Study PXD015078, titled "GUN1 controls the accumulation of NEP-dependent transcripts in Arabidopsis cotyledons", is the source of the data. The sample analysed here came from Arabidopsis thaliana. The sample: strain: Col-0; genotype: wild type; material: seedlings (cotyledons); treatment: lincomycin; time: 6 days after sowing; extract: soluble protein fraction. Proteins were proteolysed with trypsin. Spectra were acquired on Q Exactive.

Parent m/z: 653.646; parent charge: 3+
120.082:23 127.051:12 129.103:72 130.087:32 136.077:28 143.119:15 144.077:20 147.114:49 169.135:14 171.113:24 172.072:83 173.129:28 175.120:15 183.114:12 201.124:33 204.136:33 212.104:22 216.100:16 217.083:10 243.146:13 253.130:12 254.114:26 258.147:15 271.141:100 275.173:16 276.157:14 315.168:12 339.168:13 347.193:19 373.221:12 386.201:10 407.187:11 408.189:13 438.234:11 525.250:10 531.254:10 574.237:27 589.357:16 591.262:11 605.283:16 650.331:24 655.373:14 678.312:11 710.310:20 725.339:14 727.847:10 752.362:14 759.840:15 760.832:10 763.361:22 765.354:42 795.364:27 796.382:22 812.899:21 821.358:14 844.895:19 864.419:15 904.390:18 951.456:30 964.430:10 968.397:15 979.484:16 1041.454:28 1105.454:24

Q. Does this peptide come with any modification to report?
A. Yes, it bears oxidation on M11.

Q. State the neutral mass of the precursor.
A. It is 1957.916 Da, since (m/z − 1.00728) × 3 gives that value.

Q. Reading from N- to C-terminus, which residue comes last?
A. Lysine, i.e. K.

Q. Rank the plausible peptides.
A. NGVVAVTNVHM[+15.9949]TDEEAEK
Estimated probability: 99%
Alternative assignments: none found

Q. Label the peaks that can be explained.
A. 271.141 b3, 172.072 b2, 129.103 y1-H2O, 147.114 y1, 130.087 y1-NH3, 1041.454 y9-CH4SO, 795.364 y14²⁺, 254.114 b3-NH3, 1105.454 y9, 763.361 y14-CH4SO²⁺, 812.899 y15-CH4SO²⁺, 710.310 y12²⁺, 144.077 a2, 347.193 y3, 844.895 y15²⁺, 904.390 y8-CH4SO, 605.283 y5, 759.840 y13²⁺, 258.147 y2-H2O, 968.397 y8, 276.157 y2, 821.358 y7, 243.146 a3, 315.168 int VTN, 253.130 b3-H2O, 678.312 y12-CH4SO²⁺, 727.847 y13-CH4SO²⁺